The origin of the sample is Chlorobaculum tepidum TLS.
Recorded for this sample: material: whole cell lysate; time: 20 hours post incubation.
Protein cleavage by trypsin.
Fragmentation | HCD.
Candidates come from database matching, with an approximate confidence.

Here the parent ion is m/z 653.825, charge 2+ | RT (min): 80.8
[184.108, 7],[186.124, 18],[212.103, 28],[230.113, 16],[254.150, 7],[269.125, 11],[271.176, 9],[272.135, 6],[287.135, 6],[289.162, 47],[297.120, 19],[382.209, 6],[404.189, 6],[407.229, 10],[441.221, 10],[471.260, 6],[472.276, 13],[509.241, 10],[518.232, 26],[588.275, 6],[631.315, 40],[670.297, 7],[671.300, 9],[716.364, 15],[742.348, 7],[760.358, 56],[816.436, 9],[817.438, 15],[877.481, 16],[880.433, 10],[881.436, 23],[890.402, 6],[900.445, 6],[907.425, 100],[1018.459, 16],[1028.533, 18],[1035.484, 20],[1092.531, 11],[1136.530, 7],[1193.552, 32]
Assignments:
289.162	y2
404.189	y3
518.232	y4
631.315	y5
760.358	y6
907.425	y7
1035.484	y8
1136.530	y9
1193.552	y10
272.135	y2-NH3
742.348	y6-H2O
890.402	y7-NH3
1018.459	y8-NH3
509.241	y8-H2O²⁺
588.275	y10-H2O²⁺
254.150	b3-H2O
382.209	b4-H2O
212.103	internal TQ-H2O
230.113	internal TQ
269.125	internal GTQ-H2O
287.135	internal GTQ
Peptide: IGTQFEINDNR (very strong)
Modified residues: none | Formula: C55H87N17O20 | Theoretical neutral mass: 1305.6313 Da | Matched intensity: 67% | Organism: Chlorobaculum tepidum | Neutral mass: 1305.635 Da